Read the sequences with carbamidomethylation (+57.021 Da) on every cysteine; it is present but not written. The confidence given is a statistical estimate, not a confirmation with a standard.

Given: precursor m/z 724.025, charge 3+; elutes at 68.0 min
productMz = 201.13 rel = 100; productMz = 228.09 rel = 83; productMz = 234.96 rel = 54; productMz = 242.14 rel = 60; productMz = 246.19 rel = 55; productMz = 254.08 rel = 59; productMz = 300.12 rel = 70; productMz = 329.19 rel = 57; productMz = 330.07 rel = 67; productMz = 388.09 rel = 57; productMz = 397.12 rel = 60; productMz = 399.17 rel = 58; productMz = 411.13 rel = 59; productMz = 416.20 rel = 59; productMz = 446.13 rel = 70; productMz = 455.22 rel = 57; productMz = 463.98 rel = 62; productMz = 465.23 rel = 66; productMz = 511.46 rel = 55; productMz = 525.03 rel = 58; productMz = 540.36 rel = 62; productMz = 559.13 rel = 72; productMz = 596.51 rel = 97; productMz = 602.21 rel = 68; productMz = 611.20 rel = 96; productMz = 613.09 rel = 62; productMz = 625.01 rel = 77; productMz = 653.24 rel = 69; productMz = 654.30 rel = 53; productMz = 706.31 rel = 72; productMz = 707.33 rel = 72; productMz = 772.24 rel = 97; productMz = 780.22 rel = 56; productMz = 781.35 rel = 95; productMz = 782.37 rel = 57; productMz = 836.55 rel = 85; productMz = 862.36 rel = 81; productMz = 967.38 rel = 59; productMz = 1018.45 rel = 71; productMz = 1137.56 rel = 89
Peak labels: 201.13 (b2) | 781.35 (y7) | 706.31 (y6-H2O) | 653.24 (y5) | 602.21 (b11^2) | 330.07 (b3) | 967.38 (y8) | 782.37 (y7 M+1)
Best match: SLEGILDMLCAWGANHINR (confidence 90%)
Chemical formula: C93H148N28O28S2 | Intensity explained: 21% | Protein match: Uncharacterized HTH-type transcriptional regulator YtcD (ytcD, O34533) | Organism: Bacillus subtilis | Neutral mass: 2169.053 Da | Order not shown by the fragments: S1-L2, G4-A11, G13-A14, N15-R19

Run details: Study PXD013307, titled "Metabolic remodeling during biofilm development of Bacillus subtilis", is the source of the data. The analysed material came from Bacillus subtilis subsp. subtilis NCIB 3610 = ATCC 6051 = DSM 10. Digested with trypsin. Fragmentation: HCD. Low-resolution MS/MS; allow 0.5 m/z on fragment masses.